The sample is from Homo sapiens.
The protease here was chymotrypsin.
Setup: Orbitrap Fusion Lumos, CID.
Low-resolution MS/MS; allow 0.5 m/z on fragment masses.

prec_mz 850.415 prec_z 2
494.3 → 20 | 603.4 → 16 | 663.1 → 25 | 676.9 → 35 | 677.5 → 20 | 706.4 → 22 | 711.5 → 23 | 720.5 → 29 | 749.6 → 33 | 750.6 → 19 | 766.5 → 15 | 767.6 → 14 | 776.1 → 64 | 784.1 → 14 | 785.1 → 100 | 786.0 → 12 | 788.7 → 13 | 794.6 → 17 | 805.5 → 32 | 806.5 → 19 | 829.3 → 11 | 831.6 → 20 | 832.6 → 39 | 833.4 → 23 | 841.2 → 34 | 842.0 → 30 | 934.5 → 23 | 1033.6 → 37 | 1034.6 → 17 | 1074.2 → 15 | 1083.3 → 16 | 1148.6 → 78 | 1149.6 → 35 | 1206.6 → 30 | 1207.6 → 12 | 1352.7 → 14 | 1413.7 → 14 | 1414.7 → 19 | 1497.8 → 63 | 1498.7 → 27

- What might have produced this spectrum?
    SIRHPDVEVDGFSEL: secure, 99%

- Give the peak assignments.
  494.3 b4, 603.4 b11(2+), 676.9 b12(2+), 706.4 b6, 720.5 b13(2+), 766.5 y7, 785.1 b14(2+), 805.5 b7, 806.5 b7 isotope, 841.2 prec-H2O(2+), 934.5 b8, 1033.6 b9, 1034.6 b9 isotope, 1148.6 b10, 1149.6 b10 isotope, 1206.6 y11, 1207.6 y11 isotope, 1352.7 b12

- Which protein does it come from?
  Poly [ADP-ribose] polymerase 1 (PARP1, P09874), residues 63 to 77.

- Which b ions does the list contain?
  b4, b6, b7, b8, b9, b10, b11, b12, b13 and b14.

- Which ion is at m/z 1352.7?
  m/z 1352.7 represents b12, namely the first 12 residues (SIRHPDVEVDGF), charge 1+.